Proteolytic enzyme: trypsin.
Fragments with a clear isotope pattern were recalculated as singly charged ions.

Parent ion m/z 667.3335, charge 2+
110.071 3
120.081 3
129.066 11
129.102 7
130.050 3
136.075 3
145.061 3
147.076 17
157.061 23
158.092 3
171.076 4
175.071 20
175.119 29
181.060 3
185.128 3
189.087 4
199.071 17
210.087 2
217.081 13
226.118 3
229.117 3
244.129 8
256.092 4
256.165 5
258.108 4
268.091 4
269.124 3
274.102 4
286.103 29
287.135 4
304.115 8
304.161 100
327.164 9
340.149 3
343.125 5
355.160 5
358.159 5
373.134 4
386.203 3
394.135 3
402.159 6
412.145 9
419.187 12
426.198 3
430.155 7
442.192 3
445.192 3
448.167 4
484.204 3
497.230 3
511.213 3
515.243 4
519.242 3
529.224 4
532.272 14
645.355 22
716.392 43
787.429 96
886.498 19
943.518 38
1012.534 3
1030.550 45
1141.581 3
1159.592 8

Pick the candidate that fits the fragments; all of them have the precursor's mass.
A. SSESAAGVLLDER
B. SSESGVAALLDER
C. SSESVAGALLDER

Pick B, SSESGVAALLDER.

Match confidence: 99%
Fragment assignments: {"y2": 304.161, "y7": 787.429, "y10": 1030.550, "y6": 716.392, "y9": 943.518, "y1": 175.119, "b3-H2O": 286.103, "b2-H2O": 157.061, "y5": 645.355, "b2": 175.071, "y8": 886.498, "int(SE-H2O)": 199.071, "a2": 147.076, "y4": 532.272, "int(SE)": 217.081, "y3": 419.187, "b3": 304.115, "int(SGV)": 244.129, "y11": 1159.592, "b5-H2O": 430.155, "y3-NH3": 402.159, "int(AAL)": 256.165, "int(LDE)": 358.159, "int(SE-CO)": 189.087, "int(ESG-H2O)": 256.092, "y4-NH3": 515.243, "b5": 448.167, "b6-H2O": 529.224, "y2-NH3": 287.135, "b4-H2O": 373.134, "int(ESG)": 274.102, "y1-NH3": 158.092, "int(LD)": 229.117, "int(LDE-H2O)": 340.149, "y10-H2O": 1012.534, "y11-H2O": 1141.581, "int(SGV-H2O)": 226.118, "int(SG)": 145.061, "int(AL)": 185.128}